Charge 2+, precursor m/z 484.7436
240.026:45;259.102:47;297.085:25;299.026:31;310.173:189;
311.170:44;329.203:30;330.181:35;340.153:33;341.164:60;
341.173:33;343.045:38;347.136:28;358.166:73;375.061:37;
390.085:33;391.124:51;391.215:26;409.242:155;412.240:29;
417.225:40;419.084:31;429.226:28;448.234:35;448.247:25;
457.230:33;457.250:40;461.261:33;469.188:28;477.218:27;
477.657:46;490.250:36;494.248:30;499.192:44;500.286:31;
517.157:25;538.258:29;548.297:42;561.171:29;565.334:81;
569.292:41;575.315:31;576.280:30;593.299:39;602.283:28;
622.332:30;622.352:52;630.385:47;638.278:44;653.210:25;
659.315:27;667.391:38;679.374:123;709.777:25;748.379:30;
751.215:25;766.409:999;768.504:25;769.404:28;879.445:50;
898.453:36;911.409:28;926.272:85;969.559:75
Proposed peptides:
- AMSGGGVVYK (0.99)
Modified residues: none
Formula: C42H69N11O13S
Monoisotopic mass: 967.4797 Da
Mass error: -7.3 ppm
Explained intensity: 46%
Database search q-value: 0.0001
Protein: Acetyl esterase (CCNA_00810, A0A0H3C6L6)
Species: Caulobacter vibrioides
Observed mass: 967.473 Da
Peak labels:
240.026:45 (none);259.102:47 (int. SGGG);297.085:25 (none);299.026:31 (none);310.173:189 (y2);
311.170:44 (none);329.203:30 (none);330.181:35 (none);340.153:33 (none);341.164:60 (none);
341.173:33 (none);343.045:38 (none);347.136:28 (b4);358.166:73 (none);375.061:37 (none);
390.085:33 (none);391.124:51 (none);391.215:26 (none);409.242:155 (y3);412.240:29 (none);
417.225:40 (none);419.084:31 (none);429.226:28 (none);448.234:35 (none);448.247:25 (none);
457.230:33 (none);457.250:40 (none);461.261:33 (none);469.188:28 (none);477.218:27 (none);
477.657:46 (none);490.250:36 (none);494.248:30 (none);499.192:44 (none);500.286:31 (none);
517.157:25 (none);538.258:29 (none);548.297:42 (none);561.171:29 (none);565.334:81 (y5);
569.292:41 (none);575.315:31 (none);576.280:30 (none);593.299:39 (none);602.283:28 (none);
622.332:30 (none);622.352:52 (y6);630.385:47 (none);638.278:44 (none);653.210:25 (none);
659.315:27 (b8);667.391:38 (none);679.374:123 (y7);709.777:25 (none);748.379:30 (none);
751.215:25 (none);766.409:999 (y8);768.504:25 (none);769.404:28 (none);879.445:50 (none);
898.453:36 (none);911.409:28 (none);926.272:85 (none);969.559:75 (none)

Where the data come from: Sample source (organism): Caulobacter vibrioides NA1000. Proteolytic enzyme: trypsin. Measurements were performed with timsTOF Pro as the instrument.